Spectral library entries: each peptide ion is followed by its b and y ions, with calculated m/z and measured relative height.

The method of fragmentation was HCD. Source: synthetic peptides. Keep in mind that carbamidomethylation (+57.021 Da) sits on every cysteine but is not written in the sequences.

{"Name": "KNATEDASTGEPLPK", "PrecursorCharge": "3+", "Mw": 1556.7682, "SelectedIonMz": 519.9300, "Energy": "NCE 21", "peaks": [[147.113,28,"y1"],[227.655,32,"y4^2+"],[243.145,26,"b2"],[244.166,226,"y2"],[330.153,116,"b6^2+"],[365.672,356,"b7^2+"],[371.211,415,"y7^2+"],[409.188,202,"b8^2+"],[414.727,299,"y8^2+"],[415.230,113,"b4"],[450.245,47,"y9^2+"],[454.302,274,"y4"],[459.712,46,"b9^2+"],[544.273,122,"b5"],[552.744,78,"b11^2+"],[583.345,124,"y5"],[601.270,32,"b12^2+"],[640.366,1000,"y6"],[657.812,53,"b13^2+"],[658.322,62,"y13^2+"],[659.299,342,"b6"],[730.337,467,"b7"],[741.414,582,"y7"],[817.369,172,"b8"],[828.446,310,"y8"],[899.483,34,"y9"]]}

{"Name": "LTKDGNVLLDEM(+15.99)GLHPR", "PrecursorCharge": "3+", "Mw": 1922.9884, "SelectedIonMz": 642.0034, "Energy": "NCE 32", "peaks": [[175.119,160,"y1"],[205.119,143,"y3^2+"],[215.139,188,"b2"],[258.145,20,"b5^2+"],[272.172,1000,"y2"],[290.172,37,"y5^2+"],[343.234,23,"b3"],[363.689,116,"y6^2+"],[364.701,56,"b7^2+"],[409.231,461,"y3"],[421.243,36,"b8^2+"],[428.211,98,"y7^2+"],[458.261,107,"b4"],[485.724,152,"y8^2+"],[515.282,64,"b5"],[522.315,95,"y4"],[535.298,24,"b10^2+"],[542.266,151,"y9^2+"],[579.336,491,"y5"],[598.808,58,"y10^2+"],[599.819,25,"b11^2+"],[629.325,185,"b6"],[648.342,29,"y11^2+"],[705.364,24,"y12^2+"],[726.372,262,"y6"],[728.394,624,"b7"],[733.875,116,"y13^2+"],[791.388,418,"y14^2+"],[826.919,61,"b15^2+"],[841.478,268,"b8"],[855.414,667,"y7"],[855.436,667,"y15^2+"],[905.959,82,"y16^2+"],[954.562,50,"b9"],[970.441,509,"y8"],[1069.589,88,"b10"],[1083.525,320,"y9"],[1196.609,121,"y10"],[1198.631,29,"b11"]]}

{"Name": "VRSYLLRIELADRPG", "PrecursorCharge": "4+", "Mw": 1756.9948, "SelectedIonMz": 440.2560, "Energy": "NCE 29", "peaks": [[173.092,95,"y2"],[258.132,33,"y5^2+"],[296.852,19,"b7^3+"],[314.674,7,"y6^2+"],[329.193,123,"y3"],[343.209,28,"b3"],[444.220,448,"y4"],[444.774,106,"b7^2+"],[501.316,80,"b8^2+"],[506.272,216,"b4"],[513.788,59,"y9^2+"],[515.257,354,"y5"],[529.311,11,"b13^3+"],[553.649,41,"y14^3+"],[565.838,1000,"b9^2+"],[570.330,403,"y10^2+"],[619.356,59,"b5"],[622.380,310,"b10^2+"],[626.872,99,"y11^2+"],[628.341,43,"y6"],[657.898,12,"b11^2+"],[870.468,11,"y8"]]}

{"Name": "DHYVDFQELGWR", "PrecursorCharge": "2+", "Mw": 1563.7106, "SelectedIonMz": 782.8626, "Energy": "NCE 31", "peaks": [[175.119,92,"y1"],[253.093,1000,"b2"],[361.198,14,"y2"],[416.156,502,"b3"],[418.220,57,"y3"],[515.225,72,"b4"],[531.304,96,"y4"],[630.252,65,"b5"],[660.346,50,"y5"],[725.349,62,"y11^2+"],[777.320,23,"b6"],[788.405,76,"y6"],[935.473,324,"y7"],[1034.421,25,"b8"],[1050.500,452,"y8"],[1149.569,508,"y9"],[1312.632,561,"y10"]]}

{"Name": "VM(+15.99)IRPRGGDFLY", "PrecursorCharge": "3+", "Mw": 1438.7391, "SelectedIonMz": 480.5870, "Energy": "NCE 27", "peaks": [[182.081,451,"y1"],[247.111,2,"b2"],[295.165,20,"y2"],[385.229,3,"b6^2+"],[499.764,604,"b9^2+"],[516.296,4,"b4"],[573.298,954,"b10^2+"],[597.325,9,"y10^2+"],[629.840,1000,"b11^2+"],[670.843,4,"y11^2+"],[1145.588,2,"b10"]]}

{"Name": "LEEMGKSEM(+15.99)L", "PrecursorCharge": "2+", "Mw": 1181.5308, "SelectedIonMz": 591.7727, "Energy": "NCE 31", "peaks": [[132.102,77,"y1"],[243.134,1000,"b2"],[279.137,145,"y2"],[372.177,305,"b3"],[495.212,63,"y4"],[623.307,81,"y5"],[680.328,564,"y6"],[811.369,346,"y7"],[904.408,105,"b8"],[940.411,572,"y8"],[1051.443,137,"b9"],[1069.454,220,"y9"]]}

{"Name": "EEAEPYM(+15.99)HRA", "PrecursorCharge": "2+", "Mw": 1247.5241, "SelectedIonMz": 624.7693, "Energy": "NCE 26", "peaks": [[246.156,25,"y2"],[259.092,169,"b2"],[330.130,128,"b3"],[383.215,77,"y3"],[395.687,424,"y6^2+"],[459.172,100,"b4"],[460.208,44,"y7^2+"],[495.727,170,"y8^2+"],[530.250,48,"y4"],[556.225,11,"b5"],[560.248,55,"y9^2+"],[580.245,31,"b9^2+"],[693.314,60,"y5"],[790.366,1000,"y6"],[919.409,124,"y7"],[990.446,161,"y8"]]}

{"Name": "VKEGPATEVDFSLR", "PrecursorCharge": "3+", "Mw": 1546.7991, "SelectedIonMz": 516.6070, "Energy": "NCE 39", "peaks": [[175.119,324,"y1"],[228.171,92,"b2"],[256.147,14,"b5^2+"],[261.655,23,"y4^2+"],[288.203,105,"y2"],[291.666,7,"b6^2+"],[342.190,16,"b7^2+"],[357.213,57,"b3"],[368.703,4,"y6^2+"],[375.235,446,"y3"],[406.711,12,"b8^2+"],[414.235,34,"b4"],[519.267,8,"y9^2+"],[522.303,946,"y4"],[567.793,3,"y10^2+"],[582.325,70,"b6"],[596.304,3,"y11^2+"],[637.330,1000,"y5"],[683.372,58,"b7"],[724.873,17,"y13^2+"],[736.399,382,"y6"],[812.415,124,"b8"],[865.441,128,"y7"],[911.483,4,"b9"],[966.489,45,"y8"],[1026.510,14,"b10"],[1037.526,15,"y9"],[1134.579,3,"y10"],[1173.579,3,"b11"],[1191.600,8,"y11"],[1320.643,6,"y12"]]}

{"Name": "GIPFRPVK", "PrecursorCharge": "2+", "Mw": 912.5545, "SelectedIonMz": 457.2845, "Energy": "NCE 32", "peaks": [[147.113,71,"y1"],[171.113,51,"b2"],[246.181,5,"y2"],[323.705,2,"y5^2+"],[343.234,31,"y3"],[372.232,1000,"y6^2+"],[428.774,2,"y7^2+"],[499.335,62,"y4"],[571.335,2,"b5"],[646.404,210,"y5"],[743.456,614,"y6"],[767.456,6,"b7"]]}